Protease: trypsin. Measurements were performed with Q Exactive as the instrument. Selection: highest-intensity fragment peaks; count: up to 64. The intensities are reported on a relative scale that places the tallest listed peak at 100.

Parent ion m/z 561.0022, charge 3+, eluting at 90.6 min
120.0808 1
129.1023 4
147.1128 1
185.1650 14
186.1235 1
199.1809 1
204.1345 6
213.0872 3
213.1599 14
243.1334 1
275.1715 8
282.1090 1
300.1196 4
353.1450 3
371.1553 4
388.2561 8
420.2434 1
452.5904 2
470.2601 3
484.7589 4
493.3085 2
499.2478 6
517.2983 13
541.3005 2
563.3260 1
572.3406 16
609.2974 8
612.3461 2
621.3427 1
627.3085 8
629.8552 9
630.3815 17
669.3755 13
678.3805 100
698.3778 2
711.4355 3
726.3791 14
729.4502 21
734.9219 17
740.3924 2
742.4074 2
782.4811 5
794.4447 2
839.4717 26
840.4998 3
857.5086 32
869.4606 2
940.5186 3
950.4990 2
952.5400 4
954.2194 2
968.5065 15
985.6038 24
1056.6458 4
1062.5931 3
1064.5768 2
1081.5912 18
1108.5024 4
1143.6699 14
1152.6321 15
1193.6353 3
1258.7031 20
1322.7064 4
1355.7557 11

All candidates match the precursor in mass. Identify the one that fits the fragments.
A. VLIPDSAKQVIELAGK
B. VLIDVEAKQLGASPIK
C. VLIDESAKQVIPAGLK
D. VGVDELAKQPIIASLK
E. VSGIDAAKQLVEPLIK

It is A, VLIPDSAKQVIELAGK.

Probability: 0.99
Ions assigned: 678.3805 -> y13^2; 857.5086 -> y8; 985.6038 -> y9; 729.4502 -> y7; 1258.7031 -> y12; 630.3815 -> y6; 734.9219 -> y14^2; 572.3406 -> y11^2; 213.1599 -> b2; 185.1650 -> a2; 1143.6699 -> y11; 517.2983 -> y5; 669.3755 -> y13-H2O^2; 1355.7557 -> y13; 629.8552 -> y12^2; 627.3085 -> int. PDSAKQ; 388.2561 -> y4; 275.1715 -> y3; 204.1345 -> y2; 499.2478 -> int. PDSAK; 1056.6458 -> y10; 952.5400 -> b9; 129.1023 -> y1-H2O; 300.1196 -> int. PDS; 371.1553 -> int. PDSA; 470.2601 -> int. QVIE; 213.0872 -> int. PD; 711.4355 -> y7-H2O; 493.3085 -> y9^2; 452.5904 -> y13^3; 621.3427 -> y12-NH3^2; 282.1090 -> int. PDS-H2O; 243.1334 -> int. IE; 186.1235 -> y2-H2O; 147.1128 -> y1